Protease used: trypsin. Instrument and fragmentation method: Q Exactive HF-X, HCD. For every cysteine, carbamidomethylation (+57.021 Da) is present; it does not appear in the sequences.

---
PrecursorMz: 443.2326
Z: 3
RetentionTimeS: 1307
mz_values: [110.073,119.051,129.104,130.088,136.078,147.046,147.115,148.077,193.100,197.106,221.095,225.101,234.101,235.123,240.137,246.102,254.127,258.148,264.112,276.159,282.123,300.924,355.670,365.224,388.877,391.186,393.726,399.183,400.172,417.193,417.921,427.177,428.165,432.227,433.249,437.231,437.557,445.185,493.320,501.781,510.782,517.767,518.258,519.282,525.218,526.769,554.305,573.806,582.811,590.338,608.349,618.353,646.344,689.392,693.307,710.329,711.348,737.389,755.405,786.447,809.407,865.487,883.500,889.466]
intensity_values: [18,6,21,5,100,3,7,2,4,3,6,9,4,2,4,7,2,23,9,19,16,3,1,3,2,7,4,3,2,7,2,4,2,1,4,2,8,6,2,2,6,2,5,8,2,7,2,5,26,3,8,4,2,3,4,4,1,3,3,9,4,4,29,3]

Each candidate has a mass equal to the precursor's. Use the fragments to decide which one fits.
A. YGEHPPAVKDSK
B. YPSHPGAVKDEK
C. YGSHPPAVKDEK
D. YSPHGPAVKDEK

Answer: C

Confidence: confident, 99%
Explained peaks: Imm-H 110.073 | y1-H2O 129.104 | y1-NH3 130.088 | Imm-Y 136.078 | y1 147.115 | a2 193.100 | internal SH-CO 197.106 | b2 221.095 | internal SH 225.101 | internal HP 235.123 | y2-H2O 258.148 | internal GSH-H2O 264.112 | y2 276.159 | internal GSH 282.123 | b7²⁺ 355.670 | internal PPAV 365.224 | y11³⁺ 388.877 | y3 391.186 | y7²⁺ 393.726 | a4 417.193 | b4-H2O 427.177 | y8-H2O²⁺ 433.249 | precursor-H2O³⁺ 437.231 | precursor-NH3³⁺ 437.557 | b4 445.185 | internal PPAVK 493.320 | y9-H2O²⁺ 501.781 | y9²⁺ 510.782 | b10-H2O²⁺ 517.767 | b10-NH3²⁺ 518.258 | y4 519.282 | b10²⁺ 526.769 | y10²⁺ 554.305 | y11-H2O²⁺ 573.806 | y11²⁺ 582.811 | internal PPAVKD 608.349 | y5 618.353 | y6 689.392 | b7 710.329 | y7 786.447 | b8 809.407 | y8-H2O 865.487 | y8 883.500